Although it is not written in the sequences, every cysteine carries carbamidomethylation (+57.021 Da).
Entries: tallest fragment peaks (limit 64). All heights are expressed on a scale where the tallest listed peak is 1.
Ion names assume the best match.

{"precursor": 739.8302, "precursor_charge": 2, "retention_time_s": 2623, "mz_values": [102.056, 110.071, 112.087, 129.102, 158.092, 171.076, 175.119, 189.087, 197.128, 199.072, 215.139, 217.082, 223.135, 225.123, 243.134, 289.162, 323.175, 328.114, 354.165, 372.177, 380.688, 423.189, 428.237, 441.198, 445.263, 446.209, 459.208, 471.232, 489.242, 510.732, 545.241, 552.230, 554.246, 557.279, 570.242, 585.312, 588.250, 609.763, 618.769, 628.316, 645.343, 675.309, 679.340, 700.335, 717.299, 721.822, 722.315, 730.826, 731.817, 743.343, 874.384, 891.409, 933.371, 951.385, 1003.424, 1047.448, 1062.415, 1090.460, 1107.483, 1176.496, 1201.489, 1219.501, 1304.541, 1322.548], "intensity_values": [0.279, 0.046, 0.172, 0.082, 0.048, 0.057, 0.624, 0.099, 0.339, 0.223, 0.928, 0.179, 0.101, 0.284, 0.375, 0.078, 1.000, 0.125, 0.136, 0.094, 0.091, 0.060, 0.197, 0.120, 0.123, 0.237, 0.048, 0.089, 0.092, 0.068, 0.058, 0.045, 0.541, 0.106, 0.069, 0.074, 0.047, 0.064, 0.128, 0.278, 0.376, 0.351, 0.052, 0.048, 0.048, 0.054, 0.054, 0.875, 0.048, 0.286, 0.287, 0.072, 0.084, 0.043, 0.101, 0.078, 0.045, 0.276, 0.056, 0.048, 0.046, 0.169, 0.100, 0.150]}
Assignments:
215.139 → a2
730.826 → prec-H2O²⁺
175.119 → y1
554.246 → y9²⁺
645.343 → y5
243.134 → b2
675.309 → y11²⁺
874.384 → y7-NH3
743.343 → y6-NH3
225.123 → b2-H2O
102.056 → a1
628.316 → y5-NH3
1090.460 → y9-NH3
446.209 → y7²⁺
199.072 → internal ES-H2O
428.237 → y3-NH3
217.082 → internal ES
112.087 → R-NH3 immonium
1219.501 → y10-NH3
354.165 → b3-H2O
618.769 → y10²⁺
445.263 → y3
441.198 → b4-H2O
557.279 → y4-NH3
1003.424 → y8-NH3
1304.541 → b11
189.087 → internal ES-CO
372.177 → b3
380.688 → y6²⁺
471.232 → internal AENR
891.409 → y7
570.242 → b5-H2O
510.732 → y8²⁺
609.763 → y10-H2O²⁺
545.241 → y9-H2O²⁺
1107.483 → y9
158.092 → y1-NH3
459.208 → b4
588.250 → b5
Candidates:
1. ELESEMDAENRR, probability 0.99
Modifications: none
Precursor mass error: -0.6 ppm
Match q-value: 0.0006

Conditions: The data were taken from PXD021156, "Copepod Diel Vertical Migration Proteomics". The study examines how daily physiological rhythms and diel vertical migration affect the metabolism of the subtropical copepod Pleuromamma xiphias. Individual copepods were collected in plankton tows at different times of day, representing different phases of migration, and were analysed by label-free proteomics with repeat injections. Experimental condition: organism: Pleuromamma xiphias; material: whole body (single copepod); setting: open ocean, subtropical Atlantic, plankton tow. The protease used was trypsin. Instrument and fragmentation method: Q Exactive, HCD.